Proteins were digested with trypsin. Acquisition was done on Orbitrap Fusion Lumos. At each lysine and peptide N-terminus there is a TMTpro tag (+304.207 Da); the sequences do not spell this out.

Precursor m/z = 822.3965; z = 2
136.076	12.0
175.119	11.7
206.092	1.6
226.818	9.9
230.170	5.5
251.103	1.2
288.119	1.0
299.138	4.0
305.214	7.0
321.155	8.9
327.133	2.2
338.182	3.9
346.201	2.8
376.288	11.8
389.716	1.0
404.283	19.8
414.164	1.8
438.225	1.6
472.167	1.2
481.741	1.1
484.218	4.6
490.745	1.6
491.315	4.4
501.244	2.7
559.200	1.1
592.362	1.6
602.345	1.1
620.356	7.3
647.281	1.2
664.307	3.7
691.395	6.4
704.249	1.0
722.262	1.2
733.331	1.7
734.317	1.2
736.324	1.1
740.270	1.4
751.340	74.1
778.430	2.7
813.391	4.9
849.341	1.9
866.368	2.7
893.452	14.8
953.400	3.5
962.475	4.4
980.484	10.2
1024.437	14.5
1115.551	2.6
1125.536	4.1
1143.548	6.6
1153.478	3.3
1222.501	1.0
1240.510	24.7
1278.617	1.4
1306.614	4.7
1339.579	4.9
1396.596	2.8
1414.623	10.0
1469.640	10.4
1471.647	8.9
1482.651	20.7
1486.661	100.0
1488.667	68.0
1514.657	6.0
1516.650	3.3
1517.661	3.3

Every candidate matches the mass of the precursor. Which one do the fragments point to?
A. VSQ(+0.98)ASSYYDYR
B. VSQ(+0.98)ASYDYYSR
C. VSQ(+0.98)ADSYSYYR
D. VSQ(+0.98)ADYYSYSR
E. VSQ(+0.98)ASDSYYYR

VSQ(+0.98)ASDSYYYR, candidate E.

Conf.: 99%
Explained peaks:
  136.076 Imm-Y
  175.119 y1
  251.103 internal SY
  288.119 internal SQ(+0.98)A
  299.138 internal YY-CO
  305.214 tag ion
  321.155 y2-NH3
  327.133 internal YY
  338.182 y2
  376.288 a1
  404.283 b1
  414.164 internal SYY
  484.218 y3-NH3
  491.315 b2
  501.244 y3
  592.362 a3
  602.345 b3-H2O
  620.356 b3
  647.281 y4-NH3
  664.307 y4
  691.395 b4
  733.331 y5-H2O
  734.317 y5-NH3
  751.340 y5
  778.430 b5
  813.391 p-H2O^2
  849.341 y6-NH3
  866.368 y6
  893.452 b6
  953.400 y7
  962.475 b7-H2O
  980.484 b7
  1024.437 y8
  1115.551 a8
  1125.536 b8-H2O
  1143.548 b8
  1153.478 y9
  1222.501 y10-H2O
  1240.510 y10
  1278.617 a9
  1306.614 b9